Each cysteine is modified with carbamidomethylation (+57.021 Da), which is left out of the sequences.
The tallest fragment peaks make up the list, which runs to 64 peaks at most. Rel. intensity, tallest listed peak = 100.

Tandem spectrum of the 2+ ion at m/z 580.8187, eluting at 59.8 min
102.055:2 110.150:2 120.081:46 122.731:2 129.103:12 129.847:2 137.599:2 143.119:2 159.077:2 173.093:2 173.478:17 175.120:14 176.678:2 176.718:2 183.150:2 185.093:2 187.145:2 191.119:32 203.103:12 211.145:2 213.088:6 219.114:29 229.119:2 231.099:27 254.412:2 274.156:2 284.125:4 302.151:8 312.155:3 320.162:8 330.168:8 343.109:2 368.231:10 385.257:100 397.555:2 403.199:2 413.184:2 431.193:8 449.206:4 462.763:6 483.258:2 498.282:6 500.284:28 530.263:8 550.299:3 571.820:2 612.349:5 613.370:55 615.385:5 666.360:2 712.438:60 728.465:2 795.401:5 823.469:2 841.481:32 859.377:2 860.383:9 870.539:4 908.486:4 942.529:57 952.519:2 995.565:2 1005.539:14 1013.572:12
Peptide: FATEVIDPIR, very high
Mass error: -0.8 ppm
Explained intensity: 84%
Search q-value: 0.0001
Protein: Methyl-accepting chemotaxis protein (DVU_0608, Q72EH0)
Protein positions: 185-194
Organism: Nitratidesulfovibrio vulgaris
Stretches of unproven order: P8-I9
Matched peaks: [(385.257, "y3"), (712.438, "y6"), (942.529, "y8"), (613.370, "y5"), (120.081, "imm(F)"), (841.481, "y7"), (191.119, "a2"), (219.114, "b2"), (500.284, "y4"), (231.099, "internal-TE"), (175.120, "y1"), (203.103, "internal-TE-CO"), (1013.572, "y9"), (368.231, "y3-NH3"), (330.168, "internal-TEV"), (530.263, "b5-H2O"), (302.151, "b3-H2O"), (431.193, "b4-H2O"), (320.162, "b3"), (213.088, "internal-DP"), (462.763, "y8-H2O++"), (498.282, "y9-H2O++"), (449.206, "b4"), (312.155, "internal-TEV-H2O"), (183.150, "internal-PI-CO"), (173.093, "internal-AT"), (483.258, "y4-NH3"), (571.820, "precursor-H2O++"), (995.565, "y9-H2O"), (823.469, "y7-H2O"), (211.145, "internal-PI"), (229.119, "internal-EV"), (102.055, "imm(E)"), (185.093, "internal-DP-CO")]

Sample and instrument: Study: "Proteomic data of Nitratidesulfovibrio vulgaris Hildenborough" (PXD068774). Species: Nitratidesulfovibrio vulgaris str. Hildenborough. Experimental condition: strain: Hildenborough DSM 644; material: whole cell pellet; treatment: no sulfamethoxazole; dose: 0 µM; medium: hydrogen, acetate, sulfate; time: day 31, late stationary phase; extract: tryptic digest of crude extract. Enzyme: trypsin. Instrument = Orbitrap Fusion; fragmentation = HCD.